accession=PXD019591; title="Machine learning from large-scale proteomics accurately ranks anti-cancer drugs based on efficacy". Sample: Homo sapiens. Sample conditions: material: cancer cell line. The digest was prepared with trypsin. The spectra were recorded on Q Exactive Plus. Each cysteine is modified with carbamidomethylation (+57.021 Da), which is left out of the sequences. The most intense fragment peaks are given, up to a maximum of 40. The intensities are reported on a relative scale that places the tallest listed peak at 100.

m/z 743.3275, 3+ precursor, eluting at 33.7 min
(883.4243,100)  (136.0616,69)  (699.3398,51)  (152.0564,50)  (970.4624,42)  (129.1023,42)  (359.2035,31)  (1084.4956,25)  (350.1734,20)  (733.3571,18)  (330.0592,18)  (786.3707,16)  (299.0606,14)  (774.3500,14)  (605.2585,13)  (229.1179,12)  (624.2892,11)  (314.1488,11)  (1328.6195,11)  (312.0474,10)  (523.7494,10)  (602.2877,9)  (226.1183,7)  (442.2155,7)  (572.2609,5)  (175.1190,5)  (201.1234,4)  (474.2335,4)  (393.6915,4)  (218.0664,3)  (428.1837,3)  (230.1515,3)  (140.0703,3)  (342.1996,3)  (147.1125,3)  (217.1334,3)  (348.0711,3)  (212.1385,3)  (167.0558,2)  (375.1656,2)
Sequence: KTEMDKS(ph)PFNSPSPQDSPR (almost certain)
Mass error: -0.4 ppm | Matched intensity: 59% | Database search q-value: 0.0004 | Taxon: Homo sapiens
Labelled peaks:
ion	m/z
y8	883.4243
y6	699.3398
y9	970.4624
y3	359.2035
y10	1084.4956
y6^2	350.1734
b6	733.3571
y7	786.3707
b5	605.2585
b11-98^2	624.2892
y12	1328.6195
b9-98^2	523.7494
y5	602.2877
internal PQ	226.1183
y8^2	442.2155
y1	175.1190
y4	474.2335
y7^2	393.6915
b2	230.1515
b2-18	212.1385
internal MDK	375.1656